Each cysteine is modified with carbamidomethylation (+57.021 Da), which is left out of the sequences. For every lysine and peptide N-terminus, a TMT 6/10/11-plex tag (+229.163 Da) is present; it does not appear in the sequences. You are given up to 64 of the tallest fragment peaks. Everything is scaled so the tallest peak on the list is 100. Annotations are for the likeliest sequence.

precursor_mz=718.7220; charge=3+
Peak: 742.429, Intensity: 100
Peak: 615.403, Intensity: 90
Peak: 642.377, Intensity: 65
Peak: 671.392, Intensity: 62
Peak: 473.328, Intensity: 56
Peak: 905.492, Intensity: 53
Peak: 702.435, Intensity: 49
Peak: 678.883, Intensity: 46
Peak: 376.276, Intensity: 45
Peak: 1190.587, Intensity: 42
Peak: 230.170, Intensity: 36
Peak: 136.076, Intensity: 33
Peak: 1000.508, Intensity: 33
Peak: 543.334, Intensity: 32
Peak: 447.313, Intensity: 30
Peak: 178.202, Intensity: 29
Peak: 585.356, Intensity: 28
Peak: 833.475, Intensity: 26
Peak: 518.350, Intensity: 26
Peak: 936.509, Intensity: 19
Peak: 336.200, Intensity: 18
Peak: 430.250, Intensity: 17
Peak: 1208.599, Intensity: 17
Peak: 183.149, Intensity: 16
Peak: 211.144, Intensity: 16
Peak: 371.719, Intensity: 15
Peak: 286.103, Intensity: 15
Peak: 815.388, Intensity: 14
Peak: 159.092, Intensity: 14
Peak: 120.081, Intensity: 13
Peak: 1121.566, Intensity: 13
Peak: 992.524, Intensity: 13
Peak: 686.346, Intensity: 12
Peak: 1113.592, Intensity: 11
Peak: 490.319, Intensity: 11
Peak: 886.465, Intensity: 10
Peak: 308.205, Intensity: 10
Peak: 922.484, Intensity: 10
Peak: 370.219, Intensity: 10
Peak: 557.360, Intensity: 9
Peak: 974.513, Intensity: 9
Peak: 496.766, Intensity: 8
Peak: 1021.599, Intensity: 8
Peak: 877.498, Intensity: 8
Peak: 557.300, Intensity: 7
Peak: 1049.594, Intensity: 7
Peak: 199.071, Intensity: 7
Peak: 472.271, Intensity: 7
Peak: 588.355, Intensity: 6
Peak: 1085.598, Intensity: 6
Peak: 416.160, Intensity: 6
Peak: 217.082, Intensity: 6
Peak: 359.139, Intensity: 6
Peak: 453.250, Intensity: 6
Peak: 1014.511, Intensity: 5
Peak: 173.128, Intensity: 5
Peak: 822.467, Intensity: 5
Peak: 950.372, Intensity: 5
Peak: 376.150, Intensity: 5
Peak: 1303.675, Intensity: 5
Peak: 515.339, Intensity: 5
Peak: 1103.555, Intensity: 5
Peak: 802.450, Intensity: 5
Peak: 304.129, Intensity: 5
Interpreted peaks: b5 (742.429), y4 (615.403), b4 (671.392), b6 (905.492), y5 (702.435), y1 (376.276), b9-H2O (1190.587), intact tag (230.170), immonium Y (136.076), b3 (543.334), y2 (447.313), y6 (833.475), y3 (518.350), b2 (430.250), b9 (1208.599), b8 (1121.566), b7 (992.524), y4^2 (308.205), b7-H2O (974.513), a6 (877.498), int(SE-H2O) (199.071), int(SE) (217.082), b10-H2O (1303.675), a3 (515.339), b8-H2O (1103.555)
Sequence: EAIQAYSESLMSPAAK
Reliability: near certain
Calculated monoisotopic mass: 2153.1444 Da
Error: -0.1 ppm
Bond coverage: 14 of 15
Source protein: Scavenger receptor class B member 1 (Scarb1, Q61009)
Observed mass: 2153.144 Da
Order not shown by the fragments: E1-A2

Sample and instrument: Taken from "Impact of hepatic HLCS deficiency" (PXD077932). The sample is from Mus musculus. The peptides come from proteins digested with trypsin. MS2 spectra: HCD, acquired on Orbitrap Fusion Lumos.